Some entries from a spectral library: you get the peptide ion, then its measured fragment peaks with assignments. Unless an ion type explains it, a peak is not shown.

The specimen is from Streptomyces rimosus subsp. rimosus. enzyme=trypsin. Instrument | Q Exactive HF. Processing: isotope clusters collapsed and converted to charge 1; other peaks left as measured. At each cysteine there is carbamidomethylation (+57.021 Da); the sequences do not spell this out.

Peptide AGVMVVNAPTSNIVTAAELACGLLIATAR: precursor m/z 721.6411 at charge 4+
[199.181 12] [internal LL-CO], [201.087 16] [internal AE],
[201.124 9] [internal VT], [227.176 8] [internal LL],
[228.135 26] [b3+], [231.117 7] [internal VM],
[244.130 11] [internal TAA], [246.157 8] [y2+],
[272.124 7] [internal AAE], [284.197 7] [internal GLL],
[330.177 9] [y3-NH3+], [331.145 8] [internal CGL],
[347.205 22] [y3+], [359.177 21] [b4+],
[373.173 11] [internal TAAE], [400.185 8] [internal PTSN],
[418.242 79] [y4+], [430.251 13] [a5+],
[458.244 36] [b5+], [513.265 9] [internal PTSNI],
[531.328 100] [y5+], [557.314 27] [b6+],
[644.412 82] [y6+], [654.330 12] [b7-NH3+],
[671.357 8] [b7+], [725.368 17] [b8-NH3+],
[742.393 39] [b8+], [757.500 15] [y7+],
[814.520 73] [y8+], [974.549 90] [y9+],
[1045.585 88] [y10+], [1124.548 10] [b12-NH3+],
[1141.568 34] [b12+], [1158.678 36] [y11+],
[1254.655 8] [b13+], [1287.711 17] [y12+],
[1507.807 15] [b16-H2O+]
Est. probability: 99%

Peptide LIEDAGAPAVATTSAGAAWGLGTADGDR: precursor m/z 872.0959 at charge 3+
[199.181 27] [a2+], [216.097 8] [internal SAG],
[227.176 20] [b2+], [228.134 8] [internal GLG],
[242.151 6] [internal AVA], [268.166 9] [internal PAV],
[339.201 12] [internal APAV], [347.168 44] [y3+],
[471.245 12] [b4+], [533.234 12] [y5+],
[542.286 7] [b5+], [634.284 16] [y6+],
[652.332 11] [b7-H2O+], [670.342 24] [b7+],
[691.302 60] [y7+], [804.388 22] [y8+],
[843.404 7] [y9-H2O+], [861.408 100] [y9+],
[937.499 8] [b10+], [1008.530 7] [b11+],
[1029.477 7] [y10-H2O+], [1047.489 67] [y10+],
[1118.526 31] [y11+], [1189.562 17] [y12+],
[1246.584 43] [y13+], [1317.627 13] [y14+],
[1404.658 11] [y15+]
Est. probability: 99%

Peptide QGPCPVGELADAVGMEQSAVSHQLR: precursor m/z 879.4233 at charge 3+
[197.129 5] [internal PV], [266.115 7] [b3-NH3+],
[283.142 25] [b3+], [288.204 6] [y2+],
[300.155 11] [internal GEL], [383.193 9] [internal PVGE],
[416.262 9] [y3+], [425.160 5] [b4-H2O+],
[426.145 20] [b4-NH3+], [553.322 10] [y4+],
[622.264 8] [b6-NH3+], [639.294 6] [b6+],
[640.356 39] [y5+], [739.424 23] [y6+],
[807.344 10] [b8-H2O+], [810.464 20] [y7+],
[825.355 9] [b8+], [897.492 42] [y8+],
[920.427 5] [b9-H2O+], [1025.552 32] [y9+],
[1106.493 11] [b11-H2O+], [1154.594 31] [y10+],
[1177.533 15] [b12-H2O+], [1195.536 6] [b12+],
[1276.603 5] [b13-H2O+], [1285.636 16] [y11+],
[1325.635 8] [y12-NH3+], [1333.618 6] [b14-H2O+],
[1342.656 100] [y12+], [1351.624 5] [b14+],
[1441.728 17] [y13+], [1512.761 13] [y14+],
[1627.788 10] [y15+], [1698.826 10] [y16+],
[1811.913 7] [y17+], [1940.951 5] [y18+],
[1980.939 6] [y19-NH3+], [1997.974 27] [y19+],
[2194.098 40] [y21+]
Est. probability: 99%

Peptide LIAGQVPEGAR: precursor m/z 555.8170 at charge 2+
[84.045 2] [imm(E-H2O)], [86.097 84] [imm(L/I)],
[101.072 7] [imm(Q)], [102.056 1] [imm(E)],
[112.088 2] [imm(R-NH3)], [129.066 3] [internal AG],
[157.134 3] [internal IA-CO], [158.093 1] [y1-NH3+],
[175.119 14] [y1+], [185.129 4] [internal IA],
[186.088 4] [internal GQ], [197.129 3] [internal VP],
[199.181 72] [a2+], [227.103 2] [internal PE],
[227.176 27] [b2+], [228.134 3] [internal QV],
[229.131 1] [y2-NH3+], [242.150 2] [internal IAG],
[257.125 14] [internal AGQ], [265.141 2] [y5++],
[284.126 1] [internal PEG], [285.154 2] [internal GQV],
[298.214 3] [b3+], [303.178 9] [y3+],
[325.187 1] [internal QVP], [355.163 2] [internal PEGA],
[356.195 4] [internal AGQV], [370.209 4] [internal IAGQ],
[512.249 10] [y5-NH3+], [529.275 52] [y5+],
[628.343 17] [y6+], [739.378 1] [y7-NH3+],
[756.401 7] [y7+], [796.394 1] [y8-NH3+],
[813.423 33] [y8+], [867.432 3] [y9-NH3+],
[884.460 100] [y9+], [997.546 3] [y10+]
Est. probability: 99%

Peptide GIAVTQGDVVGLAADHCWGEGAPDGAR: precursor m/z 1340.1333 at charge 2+
[242.151 25] [b3+], [303.178 50] [y3+],
[313.225 6] [a4+], [341.219 5] [b4+],
[402.162 8] [internal TQGD], [442.269 3] [b5+],
[498.234 3] [y5-NH3+], [515.259 29] [y5+],
[586.295 5] [y6+], [643.318 26] [y7+],
[742.376 10] [b8+], [772.365 4] [y8+],
[823.430 4] [b9-H2O+], [829.383 18] [y9+],
[841.445 10] [b9+], [922.503 4] [b10-H2O+],
[940.509 5] [b10+], [969.451 6] [y19++],
[1015.463 15] [y10+], [1175.490 19] [y11+],
[1219.562 4] [y24++], [1255.084 6] [y25++],
[1312.554 63] [y12+], [1331.136 7] [p-H2O++],
[1427.577 18] [y13+], [1498.617 25] [y14+],
[1504.778 4] [b16+], [1505.770 5] [b16+ isotope],
[1569.654 43] [y15+], [1664.798 6] [b17+],
[1682.733 12] [y16+], [1721.742 5] [y17-H2O+],
[1739.759 100] [y17+], [1838.832 43] [y18+],
[1850.877 5] [b18+], [1937.912 17] [y19+],
[2036.974 5] [b20+], [2109.961 19] [y21+],
[2165.022 11] [b22+], [2220.988 5] [y22-NH3+],
[2238.009 12] [y22+], [2339.055 30] [y23+],
[2377.080 12] [b24+], [2438.137 6] [y24+]
Est. probability: 99%

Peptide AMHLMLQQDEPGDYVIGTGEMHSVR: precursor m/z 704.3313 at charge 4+
[340.137 18] [b3+], [340.181 15] [b6-H2O++],
[361.219 7] [y3+], [433.173 24] [internal PGDY],
[453.224 24] [b4+], [498.281 10] [y4+],
[532.242 22] [internal PGDYV], [534.761 4] [b9++],
[556.278 6] [a5+], [584.267 33] [b5+],
[593.309 5] [y11++], [629.321 11] [y5+],
[645.326 6] [internal PGDYVI], [669.360 5] [a6+],
[697.352 33] [b6+], [758.361 5] [y6+],
[815.382 19] [y7+], [825.413 18] [b7+],
[916.433 20] [y8+], [953.464 8] [b8+],
[955.454 7] [y9-H2O+], [956.444 5] [y9-NH3+],
[973.454 100] [y9+], [1068.516 11] [b9+],
[1069.505 9] [y10-NH3+], [1086.538 79] [y10+],
[1185.608 17] [y11+], [1197.558 14] [b10+],
[1348.675 6] [y12+], [1520.719 5] [y14+],
[1617.771 61] [y15+]
Est. probability: 99%